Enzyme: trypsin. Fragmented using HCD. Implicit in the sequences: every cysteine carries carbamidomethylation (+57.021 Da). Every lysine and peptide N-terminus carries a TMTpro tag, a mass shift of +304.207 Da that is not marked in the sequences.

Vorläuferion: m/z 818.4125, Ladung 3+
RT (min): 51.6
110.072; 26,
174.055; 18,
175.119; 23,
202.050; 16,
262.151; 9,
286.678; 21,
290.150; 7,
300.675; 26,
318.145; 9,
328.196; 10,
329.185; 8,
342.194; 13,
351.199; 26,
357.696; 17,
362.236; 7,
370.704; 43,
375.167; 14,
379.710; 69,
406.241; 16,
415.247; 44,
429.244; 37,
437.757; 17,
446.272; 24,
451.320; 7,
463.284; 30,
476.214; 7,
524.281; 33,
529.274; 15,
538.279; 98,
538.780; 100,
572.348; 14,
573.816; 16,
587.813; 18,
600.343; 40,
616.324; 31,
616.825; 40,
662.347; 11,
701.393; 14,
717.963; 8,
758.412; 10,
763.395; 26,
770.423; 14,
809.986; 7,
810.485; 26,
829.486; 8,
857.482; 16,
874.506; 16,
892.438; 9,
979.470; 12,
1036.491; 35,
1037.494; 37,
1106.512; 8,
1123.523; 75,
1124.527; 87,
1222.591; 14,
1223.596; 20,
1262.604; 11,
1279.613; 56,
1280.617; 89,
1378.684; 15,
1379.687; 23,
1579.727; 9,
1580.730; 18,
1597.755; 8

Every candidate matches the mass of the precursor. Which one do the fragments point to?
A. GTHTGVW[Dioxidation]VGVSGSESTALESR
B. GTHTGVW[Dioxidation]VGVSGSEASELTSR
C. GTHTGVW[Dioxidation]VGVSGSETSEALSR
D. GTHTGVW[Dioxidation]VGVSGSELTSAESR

C, that is, GTHTGVW[Dioxidation]VGVSGSETSEALSR. Matched b and y ions by option: 23 for A, 23 for B, 25 for C and 23 for D.

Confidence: 90%
Interpreted peaks:
110.072	H immonium
175.119	y1
262.151	y2
290.150	int(VW[Dioxidation]-CO)
300.675	b3++
318.145	int(VW[Dioxidation])
342.194	b4-H2O++
351.199	b4++
362.236	b1
370.704	b5-H2O++
375.167	int(GVW[Dioxidation])
379.710	b5++
429.244	b6++
446.272	y4
463.284	b2
476.214	int(TGVW[Dioxidation])
529.274	b7-H2O++
538.279	b7++
538.780	b7++ iso1
572.348	a3
587.813	b8++
600.343	b3
616.324	b9++
616.825	b9++ iso1
662.347	y6
701.393	b4
758.412	b5
763.395	y7
829.486	a6
857.482	b6
892.438	y8
979.470	y9
1036.491	y10
1037.494	y20-H2O++
1123.523	y11
1124.527	y11 iso1
1222.591	y12
1223.596	y12 iso1
1279.613	y13
1378.684	y14
1379.687	y14 iso1
1579.727	y15-NH3
1580.730	y15-NH3 iso1